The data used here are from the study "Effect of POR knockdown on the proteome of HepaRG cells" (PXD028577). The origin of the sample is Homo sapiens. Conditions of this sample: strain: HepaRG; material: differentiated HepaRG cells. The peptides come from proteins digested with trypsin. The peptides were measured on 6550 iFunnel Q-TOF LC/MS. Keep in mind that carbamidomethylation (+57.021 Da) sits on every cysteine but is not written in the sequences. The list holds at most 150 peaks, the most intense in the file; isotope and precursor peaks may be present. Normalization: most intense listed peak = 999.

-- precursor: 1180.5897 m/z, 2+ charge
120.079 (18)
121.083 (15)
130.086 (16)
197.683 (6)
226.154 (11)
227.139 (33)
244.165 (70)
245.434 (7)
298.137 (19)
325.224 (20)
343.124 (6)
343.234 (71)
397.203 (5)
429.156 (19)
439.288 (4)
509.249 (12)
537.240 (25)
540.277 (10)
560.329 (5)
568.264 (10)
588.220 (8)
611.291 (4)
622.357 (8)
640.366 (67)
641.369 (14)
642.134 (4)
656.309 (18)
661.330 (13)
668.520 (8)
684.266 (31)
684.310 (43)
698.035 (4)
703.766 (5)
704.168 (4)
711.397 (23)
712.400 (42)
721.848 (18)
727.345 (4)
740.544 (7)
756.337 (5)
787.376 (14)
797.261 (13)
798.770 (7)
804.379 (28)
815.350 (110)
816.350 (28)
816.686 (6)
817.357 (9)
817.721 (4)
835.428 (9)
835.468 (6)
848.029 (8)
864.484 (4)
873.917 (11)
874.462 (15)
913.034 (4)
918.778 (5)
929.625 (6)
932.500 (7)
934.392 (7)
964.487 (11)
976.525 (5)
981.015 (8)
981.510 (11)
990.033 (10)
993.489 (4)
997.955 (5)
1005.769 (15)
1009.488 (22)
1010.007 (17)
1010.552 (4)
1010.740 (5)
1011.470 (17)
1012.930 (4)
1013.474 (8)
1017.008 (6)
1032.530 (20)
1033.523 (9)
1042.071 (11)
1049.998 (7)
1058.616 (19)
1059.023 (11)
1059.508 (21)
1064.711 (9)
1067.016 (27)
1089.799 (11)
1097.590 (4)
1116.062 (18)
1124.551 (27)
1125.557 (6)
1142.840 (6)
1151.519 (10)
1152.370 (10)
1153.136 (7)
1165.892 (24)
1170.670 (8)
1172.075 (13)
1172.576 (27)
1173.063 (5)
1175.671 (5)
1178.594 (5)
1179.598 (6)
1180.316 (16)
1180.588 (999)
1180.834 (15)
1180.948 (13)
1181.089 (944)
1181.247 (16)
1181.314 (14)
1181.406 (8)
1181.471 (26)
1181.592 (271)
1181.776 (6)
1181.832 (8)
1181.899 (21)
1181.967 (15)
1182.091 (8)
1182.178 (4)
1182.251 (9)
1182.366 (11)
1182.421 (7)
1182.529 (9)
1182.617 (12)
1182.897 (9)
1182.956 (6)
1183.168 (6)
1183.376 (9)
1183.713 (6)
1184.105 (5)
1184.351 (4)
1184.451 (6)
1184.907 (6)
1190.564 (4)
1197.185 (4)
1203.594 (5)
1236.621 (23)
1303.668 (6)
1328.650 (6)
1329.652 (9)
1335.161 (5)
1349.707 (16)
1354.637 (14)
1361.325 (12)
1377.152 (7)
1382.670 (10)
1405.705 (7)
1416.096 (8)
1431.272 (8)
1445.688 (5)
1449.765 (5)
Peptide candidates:
* LNDGHFMPVLGFGTYAPAEVPK 99%
Mods: none
Calculated mass: 2359.1671 Da
Precursor error: -0.9 ppm
Explained intensity: 68%
Bonds covered: 13 of 21
Observed mass: 2359.165 Da
Ions assigned: 244.17 [y2], 343.23 [y3], 640.37 [y6], 711.40 [y7], 874.46 [y8], 1032.53 [y10], 1236.62 [y12], 1349.71 [y13], 981.02 [y18 2+], 1067.02 [y20 2+], 537.24 [b5], 684.31 [b6], 815.35 [b7], 1011.47 [b9], 1124.55 [b10], 1328.65 [b12], 1009.49 [b19 2+], 1059.02 [b20 2+], 130.09 [y1-NH3], 226.15 [y2-H2O], 227.14 [y2-NH3], 325.22 [y3-H2O], 622.36 [y6-H2O], 656.31 [b12-NH3 2+], 1050.00 [b20-H2O 2+], 509.25 [a5], 1172.08 [parent-NH3 2+], 1180.59 [parent 2+], 298.14 [PAE internal], 120.08 [F immonium], 641.37 [y6 13C], 816.35 [b7 13C], 817.36 [b7 13C2], 981.51 [y18 2+ 13C], 1125.56 [b10 13C], 1172.58 [parent-NH3 2+ 13C], 1181.09 [parent 2+ 13C], 1329.65 [b12 13C]